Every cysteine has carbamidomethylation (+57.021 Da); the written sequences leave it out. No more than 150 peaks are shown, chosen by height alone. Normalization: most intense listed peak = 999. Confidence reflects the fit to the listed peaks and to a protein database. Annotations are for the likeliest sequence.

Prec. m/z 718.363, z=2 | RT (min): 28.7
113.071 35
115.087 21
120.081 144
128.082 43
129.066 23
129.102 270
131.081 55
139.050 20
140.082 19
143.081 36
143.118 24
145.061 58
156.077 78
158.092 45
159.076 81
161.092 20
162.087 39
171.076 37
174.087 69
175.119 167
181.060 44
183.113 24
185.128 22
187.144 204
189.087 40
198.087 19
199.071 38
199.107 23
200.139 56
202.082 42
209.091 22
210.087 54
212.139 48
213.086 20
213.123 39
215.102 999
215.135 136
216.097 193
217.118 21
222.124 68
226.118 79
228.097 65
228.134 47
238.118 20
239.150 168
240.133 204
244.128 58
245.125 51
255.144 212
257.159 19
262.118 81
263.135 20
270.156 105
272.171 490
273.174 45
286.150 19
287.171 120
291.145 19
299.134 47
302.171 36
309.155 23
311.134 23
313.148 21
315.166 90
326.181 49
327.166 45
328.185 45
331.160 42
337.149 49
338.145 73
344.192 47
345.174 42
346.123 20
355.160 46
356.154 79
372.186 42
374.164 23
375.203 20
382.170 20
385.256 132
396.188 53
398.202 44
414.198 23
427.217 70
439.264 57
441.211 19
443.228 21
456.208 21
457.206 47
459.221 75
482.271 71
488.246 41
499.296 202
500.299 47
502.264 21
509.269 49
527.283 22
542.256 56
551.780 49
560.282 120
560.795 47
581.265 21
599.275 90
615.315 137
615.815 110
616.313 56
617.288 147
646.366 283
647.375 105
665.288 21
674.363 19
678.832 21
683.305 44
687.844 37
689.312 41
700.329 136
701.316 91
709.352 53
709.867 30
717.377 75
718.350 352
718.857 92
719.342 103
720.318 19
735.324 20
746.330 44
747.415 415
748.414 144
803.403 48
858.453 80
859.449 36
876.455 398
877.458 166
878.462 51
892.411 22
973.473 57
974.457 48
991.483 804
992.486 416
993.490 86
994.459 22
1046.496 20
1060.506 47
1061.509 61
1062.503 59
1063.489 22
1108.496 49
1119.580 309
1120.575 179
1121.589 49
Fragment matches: F immonium at 120.081, y(1)-NH3 at 158.092, a(2) at 161.092, b(2)-H2O at 171.076, y(1) at 175.119, b(2) at 189.087, int. SQ-H2O at 198.087, int. NL-CO at 200.139, int. SQ at 216.097, int. NL at 228.134, int. KD at 244.128, y(2)-NH3 at 255.144, int. QK at 257.159, int. FN at 262.118, y(2) at 272.171, y(2) iso1 at 273.174, b(3)-H2O at 299.134, int. SQK-H2O at 326.181, int. SQK at 344.192, int. DET at 346.123, int. QKD at 372.186, int. FNL at 375.203, y(3) at 385.256, int. SQKD at 459.221, y(4)-NH3 at 482.271, y(4) at 499.296, y(4) iso1 at 500.299, b(5)-H2O at 542.256, y(9)-NH3²⁺ at 551.780, y(10)-H2O²⁺ at 615.315, y(10)-H2O²⁺ iso1 at 615.815, y(10)-H2O²⁺ iso2 at 616.313, y(5) at 646.366, y(5) iso1 at 647.375, b(6) at 689.312, prec-H2O²⁺ at 709.352, y(6) at 747.415, y(6) iso1 at 748.414, y(7)-H2O at 858.453, y(7) at 876.455, y(7) iso1 at 877.458, y(7) iso2 at 878.462, y(8)-H2O at 973.473, y(8)-NH3 at 974.457, y(8) at 991.483, y(8) iso1 at 992.486, y(8) iso2 at 993.490, y(9) at 1119.580, y(9) iso1 at 1120.575
Proposed sequence: TSQKDETFNLPR, 99%
Formula: C61H98N18O22
Intensity explained: 49%
Bond coverage: 10 of 11
Organism: Homo sapiens
Neutral mass: 1434.711 Da

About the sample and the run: Sample source (organism): Homo sapiens. Fragmentation method: HCD.